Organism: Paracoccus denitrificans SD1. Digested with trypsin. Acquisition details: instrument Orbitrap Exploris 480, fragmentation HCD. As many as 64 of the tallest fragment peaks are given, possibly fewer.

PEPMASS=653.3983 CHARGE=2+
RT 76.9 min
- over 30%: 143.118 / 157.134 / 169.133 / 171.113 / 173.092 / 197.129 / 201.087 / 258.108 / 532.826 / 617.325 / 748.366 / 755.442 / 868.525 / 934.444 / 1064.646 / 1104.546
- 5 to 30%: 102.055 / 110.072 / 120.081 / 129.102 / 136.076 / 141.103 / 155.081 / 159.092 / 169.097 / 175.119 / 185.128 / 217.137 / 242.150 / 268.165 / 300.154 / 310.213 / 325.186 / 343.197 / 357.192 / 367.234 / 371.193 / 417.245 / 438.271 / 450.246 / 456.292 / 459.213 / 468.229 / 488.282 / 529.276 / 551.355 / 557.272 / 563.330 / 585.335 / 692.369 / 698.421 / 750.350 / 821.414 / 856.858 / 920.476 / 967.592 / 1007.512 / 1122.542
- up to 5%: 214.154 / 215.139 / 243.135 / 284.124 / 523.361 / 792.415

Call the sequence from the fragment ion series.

The neutral mass of the precursor (m/z 653.3983, 2+) is 1304.782 Da.

y series, C-terminal end first, starting from the mass of water plus a proton (19.018):
y1 175.119: +156.101 = R
y ion 456.292: +281.173 = a gap, left open
y ion 585.335: +129.043 = E
y ion 698.421: +113.086 = L/I
y ion 755.442: +57.021 = G
y ion 868.525: +113.083 = L/I
y ion 967.592: +99.067 = V
y ion 1064.646: +97.054 = P
Delta mass, final y ion to intact peptide (MH+): 241.14 = a gap (could be L/I + Q, in either order)

b series, read from the N-terminus, beginning at a proton (1.007):
b2 171.113: +170.106 = a gap (could be A + V, or G + L/I, in either order)
b3 242.150: +71.037 = A
b5 438.271: +196.121 = a gap (could be P + V, in either order)
b6 551.355: +113.084 = L/I

Reading, N- to C-terminus: [170.106]APVLGLE[281.173]R (unresolved stretches are given as masses). I and L are not distinguished.

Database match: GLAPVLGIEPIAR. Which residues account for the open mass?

170.106 Da is GL, whose residues add up to 170.106.
281.173 Da is PIA, whose residues add up to 281.174.
Whole peptide: calculated 1304.782 Da, measured 1304.782.

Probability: 99%
Peak identities:
102.055 immonium E
143.118 a2
171.113 b2
175.119 y1
214.154 a3
242.150 b3
268.165 internal-APV
300.154 internal-GIE
310.213 internal-PVL
367.234 internal-PVLG
438.271 b5
456.292 y4
523.361 a6
532.826 y10²⁺
551.355 b6
585.335 y5
698.421 y6
755.442 y7
868.525 y8
967.592 y9
1064.646 y10